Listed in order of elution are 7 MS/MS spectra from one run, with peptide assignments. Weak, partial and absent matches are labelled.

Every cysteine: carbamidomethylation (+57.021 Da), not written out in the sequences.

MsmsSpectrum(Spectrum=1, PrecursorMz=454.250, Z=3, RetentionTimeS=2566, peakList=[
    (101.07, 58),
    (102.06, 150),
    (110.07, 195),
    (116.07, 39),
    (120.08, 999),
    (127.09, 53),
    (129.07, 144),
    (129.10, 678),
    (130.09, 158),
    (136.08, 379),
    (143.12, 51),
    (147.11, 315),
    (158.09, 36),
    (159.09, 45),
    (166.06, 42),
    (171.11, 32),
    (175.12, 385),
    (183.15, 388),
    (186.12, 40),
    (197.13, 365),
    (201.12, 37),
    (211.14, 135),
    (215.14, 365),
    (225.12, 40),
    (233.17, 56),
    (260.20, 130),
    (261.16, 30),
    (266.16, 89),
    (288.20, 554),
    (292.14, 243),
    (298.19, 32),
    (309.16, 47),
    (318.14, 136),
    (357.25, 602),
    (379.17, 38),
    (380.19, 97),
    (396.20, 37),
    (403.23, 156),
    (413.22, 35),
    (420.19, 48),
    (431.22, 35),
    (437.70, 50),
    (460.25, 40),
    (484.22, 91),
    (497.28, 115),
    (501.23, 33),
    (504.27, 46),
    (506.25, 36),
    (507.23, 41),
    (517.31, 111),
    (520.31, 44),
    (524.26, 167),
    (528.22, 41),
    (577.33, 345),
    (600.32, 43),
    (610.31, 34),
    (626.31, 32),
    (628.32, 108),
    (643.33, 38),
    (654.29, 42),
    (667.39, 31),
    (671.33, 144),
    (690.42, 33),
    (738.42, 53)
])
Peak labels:
y(1) +K: 147.11
y(2) +I: 260.20
y(3) +P: 357.25
y(4) +Y: 520.31
y(5) +G: 577.33
y(6) +I: 690.42
b(2) +K[Carbamyl]H: 309.16
b(3) +S: 396.20
b(4) +Q: 524.26
b(5) +F: 671.33
y(1)-H2O: 129.10
y(1)-NH3: 130.09
b(2)-NH3: 292.14
b(3)-NH3: 379.17
b(4)-H2O: 506.25
b(4)-NH3: 507.23
b(5)-NH3: 654.29
a(5): 643.33
internal-IG-CO: 143.12
internal-IG: 171.11
internal-PI-CO: 183.15
internal-PI: 211.14
internal-FI-CO: 233.17
internal-FI: 261.16
internal-GYP: 318.14
immonium Q: 101.07
immonium H: 110.07
immonium F: 120.08
immonium Y: 136.08
Ranked matches:
1. K[Carbamyl]HSQFIGYPIK (confidence 85%)
Mods: carbamylation on K1; Measured neutral mass: 1359.728 Da

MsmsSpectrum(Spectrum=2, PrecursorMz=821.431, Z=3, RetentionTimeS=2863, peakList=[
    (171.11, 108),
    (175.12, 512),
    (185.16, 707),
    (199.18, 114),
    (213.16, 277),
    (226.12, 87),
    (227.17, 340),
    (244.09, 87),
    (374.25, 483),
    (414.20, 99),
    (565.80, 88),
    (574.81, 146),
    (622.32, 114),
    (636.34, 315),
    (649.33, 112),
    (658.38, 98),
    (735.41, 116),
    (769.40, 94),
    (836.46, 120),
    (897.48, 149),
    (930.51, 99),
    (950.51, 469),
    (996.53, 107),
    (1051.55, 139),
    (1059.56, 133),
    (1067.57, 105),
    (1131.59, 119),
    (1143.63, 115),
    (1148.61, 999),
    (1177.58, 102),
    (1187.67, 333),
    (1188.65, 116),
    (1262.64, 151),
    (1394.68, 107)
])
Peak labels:
y(1) +R: 175.12
y(3) +AK: 374.25
y(5) +FD: 636.34
y(6) +V: 735.41
y(7) +T: 836.46
y(8) +N: 950.51
y(9) +T: 1051.55
y(10) +P: 1148.61
y(10)++: 574.81
y(11) +N: 1262.64
b(2) +LV: 213.16
b(9): 897.48
b(10) +V: 996.53
b(11) +A: 1067.57
y(10)-NH3: 1131.59
y(10)-H2O++: 565.80
a(2): 185.16
internal-VA: 171.11
internal-GDA: 244.09
Ranked matches:
1. LVGDAAKNQVAMNPTNTVFDAKR picked at isotope +2 (confidence 99%)
Mods: none; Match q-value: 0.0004; Measured neutral mass: 2461.271 Da (M+2 peak)

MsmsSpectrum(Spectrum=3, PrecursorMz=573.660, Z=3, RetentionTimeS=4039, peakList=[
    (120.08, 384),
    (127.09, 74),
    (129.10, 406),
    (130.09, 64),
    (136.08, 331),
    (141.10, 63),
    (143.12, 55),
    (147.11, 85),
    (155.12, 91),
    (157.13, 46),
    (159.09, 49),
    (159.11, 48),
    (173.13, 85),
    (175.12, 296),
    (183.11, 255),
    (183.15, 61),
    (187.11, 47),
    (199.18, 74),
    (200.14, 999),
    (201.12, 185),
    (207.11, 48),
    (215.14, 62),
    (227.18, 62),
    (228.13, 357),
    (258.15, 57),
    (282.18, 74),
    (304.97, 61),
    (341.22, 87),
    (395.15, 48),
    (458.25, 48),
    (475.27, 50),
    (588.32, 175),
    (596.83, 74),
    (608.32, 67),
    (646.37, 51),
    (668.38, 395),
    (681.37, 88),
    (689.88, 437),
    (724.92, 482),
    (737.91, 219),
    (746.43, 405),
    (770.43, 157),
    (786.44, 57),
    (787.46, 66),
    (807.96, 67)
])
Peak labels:
y(1) +R: 175.12
y(4) +GSR: 475.27
y(7) +NVV: 787.46
y(10)++ +AYK[Carbamyl]: 596.83
y(11)++ +V: 646.37
y(12)++ +S: 689.88
y(13)++ +L: 746.43
b(2) +NL: 228.13
b(3) +L: 341.22
y(4)-NH3: 458.25
y(7)-NH3: 770.43
y(10)-NH3++: 588.32
y(12)-NH3++: 681.37
y(13)-NH3++: 737.91
a(2): 200.14
internal-SV-CO: 159.11
internal-LS-CO: 173.13
internal-LS-H2O: 183.11
internal-SV: 187.11
internal-LL-CO: 199.18
internal-LS: 201.12
internal-LL: 227.18
internal-SVA: 258.15
immonium Y: 136.08
Ranked matches:
1. NLLSVAYK[Carbamyl]NVVGSRR (confidence 85%)
Mods: carbamylation on K8; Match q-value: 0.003; Measured neutral mass: 1717.958 Da

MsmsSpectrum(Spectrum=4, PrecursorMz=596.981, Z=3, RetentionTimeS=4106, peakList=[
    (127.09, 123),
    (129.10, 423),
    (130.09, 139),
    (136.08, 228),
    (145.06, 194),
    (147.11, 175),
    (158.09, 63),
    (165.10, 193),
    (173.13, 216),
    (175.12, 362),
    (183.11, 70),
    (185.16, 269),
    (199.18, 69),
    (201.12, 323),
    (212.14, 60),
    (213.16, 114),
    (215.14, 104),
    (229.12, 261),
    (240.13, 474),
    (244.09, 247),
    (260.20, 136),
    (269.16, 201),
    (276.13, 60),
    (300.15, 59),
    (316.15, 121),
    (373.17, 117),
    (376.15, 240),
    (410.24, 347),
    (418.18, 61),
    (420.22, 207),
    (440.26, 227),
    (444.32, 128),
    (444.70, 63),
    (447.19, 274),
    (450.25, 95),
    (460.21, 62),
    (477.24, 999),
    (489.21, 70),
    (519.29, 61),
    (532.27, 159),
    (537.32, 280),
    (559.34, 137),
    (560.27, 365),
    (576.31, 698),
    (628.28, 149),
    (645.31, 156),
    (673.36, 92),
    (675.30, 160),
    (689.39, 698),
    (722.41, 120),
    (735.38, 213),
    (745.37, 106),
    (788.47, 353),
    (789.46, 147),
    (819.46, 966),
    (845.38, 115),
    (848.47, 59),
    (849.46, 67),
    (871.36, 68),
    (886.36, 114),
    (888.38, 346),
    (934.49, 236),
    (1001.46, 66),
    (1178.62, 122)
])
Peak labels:
y(1) +R: 175.12
y(4) +GST: 420.22
y(5) +G: 477.24
y(6) +V: 576.31
y(7) +L: 689.39
y(8) +V: 788.47
b(3) +MDK[Carbamyl]: 418.18
b(4) +A: 489.21
b(6) +GV: 645.31
b(8) +QD: 888.38
b(8)++: 444.70
b(9) +I: 1001.46
y(1)-NH3: 158.09
y(5)-NH3: 460.21
b(6)-NH3: 628.28
b(8)-NH3: 871.36
Ranked matches:
1. MDK[Carbamyl]AGVQDIVLVGGSTR (confidence 80%)
2. [Carbamyl]-MDKAGVQDIVLVGGSTR (confidence 10%)
Too few site-determining ions to place the modification firmly.
Measured neutral mass: 1787.921 Da

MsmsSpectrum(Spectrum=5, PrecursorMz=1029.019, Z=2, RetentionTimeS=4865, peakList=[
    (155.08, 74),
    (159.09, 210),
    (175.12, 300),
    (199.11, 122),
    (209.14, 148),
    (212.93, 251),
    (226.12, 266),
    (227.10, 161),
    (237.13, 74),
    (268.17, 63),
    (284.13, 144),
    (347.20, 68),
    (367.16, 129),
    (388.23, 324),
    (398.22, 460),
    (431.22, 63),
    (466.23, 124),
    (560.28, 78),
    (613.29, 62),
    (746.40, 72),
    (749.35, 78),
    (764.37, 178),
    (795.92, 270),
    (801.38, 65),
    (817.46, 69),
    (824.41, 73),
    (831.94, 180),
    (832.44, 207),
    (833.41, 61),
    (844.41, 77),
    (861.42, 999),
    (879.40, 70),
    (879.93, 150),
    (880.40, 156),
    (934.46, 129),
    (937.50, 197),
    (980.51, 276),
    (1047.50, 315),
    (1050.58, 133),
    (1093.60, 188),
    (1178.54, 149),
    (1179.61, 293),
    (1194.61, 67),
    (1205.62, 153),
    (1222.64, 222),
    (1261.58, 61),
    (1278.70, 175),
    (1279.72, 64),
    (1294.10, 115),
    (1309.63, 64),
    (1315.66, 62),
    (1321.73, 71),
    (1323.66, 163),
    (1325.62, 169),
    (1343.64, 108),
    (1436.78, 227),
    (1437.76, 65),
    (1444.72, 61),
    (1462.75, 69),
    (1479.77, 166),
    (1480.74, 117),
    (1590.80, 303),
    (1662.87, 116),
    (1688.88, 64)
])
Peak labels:
y(1) +R: 175.12
y(3) +AT: 347.20
y(6) +EK[Carbamyl]V: 746.40
y(7) +A: 817.46
y(8) +Y: 980.51
y(9) +L: 1093.60
y(10) +E: 1222.64
y(11) +V: 1321.73
y(13) +GT: 1479.77
y(10)-NH3: 1205.62
y(13)-NH3: 1462.75
y(14)-H2O: 1590.80
y(14)-H2O++: 795.92
b(4)-H2O: 431.22
internal-PEG: 284.13
internal-PEGTVE: 613.29
Ranked matches:
1. FGFPEGTVELYAEK[Carbamyl]VATR (confidence 85%)
Mods: carbamylation on K14; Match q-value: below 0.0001; Measured neutral mass: 2056.023 Da

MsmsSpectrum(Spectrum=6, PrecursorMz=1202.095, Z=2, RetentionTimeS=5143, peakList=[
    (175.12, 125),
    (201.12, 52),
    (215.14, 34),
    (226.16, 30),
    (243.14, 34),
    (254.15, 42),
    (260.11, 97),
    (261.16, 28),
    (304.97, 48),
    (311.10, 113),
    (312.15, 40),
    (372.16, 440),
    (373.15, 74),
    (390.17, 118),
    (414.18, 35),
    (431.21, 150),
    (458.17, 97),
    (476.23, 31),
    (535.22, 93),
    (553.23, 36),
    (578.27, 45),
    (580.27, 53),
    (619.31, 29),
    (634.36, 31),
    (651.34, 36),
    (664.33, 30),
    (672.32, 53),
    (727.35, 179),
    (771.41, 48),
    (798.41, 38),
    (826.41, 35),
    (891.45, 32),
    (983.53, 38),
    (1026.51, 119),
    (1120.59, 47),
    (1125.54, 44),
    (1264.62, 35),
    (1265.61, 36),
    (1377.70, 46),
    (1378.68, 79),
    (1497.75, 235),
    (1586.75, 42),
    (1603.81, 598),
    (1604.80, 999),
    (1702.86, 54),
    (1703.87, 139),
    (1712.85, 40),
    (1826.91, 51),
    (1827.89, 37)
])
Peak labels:
y(6): 580.27
y(7) +F: 727.35
y(8) +V: 826.41
y(10) +AE: 1026.51
y(14): 1497.75
y(16) +SQ: 1712.85
b(2) +MQ: 260.11
b(3) +K[Carbamyl]: 431.21
b(4) +F: 578.27
b(11): 1377.70
b(3)-NH3: 414.18
Ranked matches:
1. MQK[Carbamyl]FLSQPFQVAEVFTGSMGK (confidence 40%)
Measured neutral mass: 2402.175 Da

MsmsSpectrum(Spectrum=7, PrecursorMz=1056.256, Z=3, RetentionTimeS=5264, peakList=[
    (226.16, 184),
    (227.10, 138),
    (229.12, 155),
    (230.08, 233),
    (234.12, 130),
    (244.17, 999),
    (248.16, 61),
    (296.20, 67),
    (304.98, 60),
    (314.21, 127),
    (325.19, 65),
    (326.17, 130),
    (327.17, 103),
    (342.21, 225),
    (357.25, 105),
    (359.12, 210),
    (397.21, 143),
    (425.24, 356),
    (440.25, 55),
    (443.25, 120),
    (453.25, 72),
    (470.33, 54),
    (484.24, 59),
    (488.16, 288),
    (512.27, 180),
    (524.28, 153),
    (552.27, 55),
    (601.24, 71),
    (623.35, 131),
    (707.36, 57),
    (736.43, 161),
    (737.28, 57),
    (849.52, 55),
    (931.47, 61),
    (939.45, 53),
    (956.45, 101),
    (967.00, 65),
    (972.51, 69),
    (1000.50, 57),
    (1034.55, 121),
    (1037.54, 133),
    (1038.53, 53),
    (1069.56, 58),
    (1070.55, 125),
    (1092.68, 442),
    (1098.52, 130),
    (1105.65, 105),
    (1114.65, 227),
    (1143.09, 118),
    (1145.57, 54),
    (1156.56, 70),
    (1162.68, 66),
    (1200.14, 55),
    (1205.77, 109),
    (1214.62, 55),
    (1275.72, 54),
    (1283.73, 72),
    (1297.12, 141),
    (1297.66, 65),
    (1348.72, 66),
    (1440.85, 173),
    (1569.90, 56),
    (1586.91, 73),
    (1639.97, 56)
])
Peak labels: none made
Ranked matches: no confident match
Measured neutral mass: 3165.746 Da

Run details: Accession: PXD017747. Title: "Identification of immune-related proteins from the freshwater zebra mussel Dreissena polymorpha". Sample origin: Dreissena polymorpha. The study looks for immune proteins of the zebra mussel Dreissena polymorpha by exposing pooled hemolymph ex vivo for 4 h to the protozoan Cryptosporidium parvum or to RNA poly I:C (a virus mimic), against unexposed controls. Hemocytes and plasma were analysed separately by label-free shotgun proteomics, with five replicates per condition and compartment. Proteins were subjected to digestion with trypsin. Note that the instrument was Q Exactive HF.